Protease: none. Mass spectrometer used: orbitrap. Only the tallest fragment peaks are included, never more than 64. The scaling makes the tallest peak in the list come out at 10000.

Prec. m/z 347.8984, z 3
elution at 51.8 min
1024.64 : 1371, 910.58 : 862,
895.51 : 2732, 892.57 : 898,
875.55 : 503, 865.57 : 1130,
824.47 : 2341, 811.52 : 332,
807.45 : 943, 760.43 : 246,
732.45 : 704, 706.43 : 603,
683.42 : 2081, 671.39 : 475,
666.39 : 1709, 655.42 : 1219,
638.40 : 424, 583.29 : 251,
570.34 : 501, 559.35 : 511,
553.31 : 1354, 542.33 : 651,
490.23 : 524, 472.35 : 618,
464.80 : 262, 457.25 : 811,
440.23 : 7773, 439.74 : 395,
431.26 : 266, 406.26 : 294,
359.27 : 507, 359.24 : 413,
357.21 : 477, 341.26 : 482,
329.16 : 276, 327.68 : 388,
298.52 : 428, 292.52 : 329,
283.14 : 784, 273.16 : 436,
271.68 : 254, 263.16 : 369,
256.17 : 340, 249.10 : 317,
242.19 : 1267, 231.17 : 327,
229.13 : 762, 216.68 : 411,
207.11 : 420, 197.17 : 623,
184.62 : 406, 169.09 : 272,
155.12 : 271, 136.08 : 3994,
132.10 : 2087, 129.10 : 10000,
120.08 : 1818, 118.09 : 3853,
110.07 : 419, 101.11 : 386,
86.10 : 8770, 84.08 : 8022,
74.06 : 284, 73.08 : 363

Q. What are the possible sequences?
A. KRGDILKVL
Confidence in the match: 99%

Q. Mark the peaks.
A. K-NH3 immonium at 84.08 | L/I immonium at 86.10 | a1 at 101.11 | y1 at 132.10 | b4 2+ at 229.13 | y2 at 231.17 | RGD internal at 329.16 | y3-H2O at 341.26 | y3 at 359.27 | b7 2+ at 406.26 | b4-NH3 at 440.23 | b4 at 457.25 | y4 at 472.35 | b5-NH3 at 553.31 | b5 at 570.34 | a6 at 655.42 | b6-NH3 at 666.39 | b6 at 683.42 | b7 at 811.52 | b8-H2O at 892.57 | b8 at 910.58

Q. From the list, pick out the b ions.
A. b4, b5, b6, b7 and b8.

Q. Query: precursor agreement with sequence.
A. The expected m/z is 347.8975, making the error +2.6 ppm.

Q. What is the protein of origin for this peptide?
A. Growth factor receptor-bound protein 2 (GRB2, P62993), residues 20 to 28.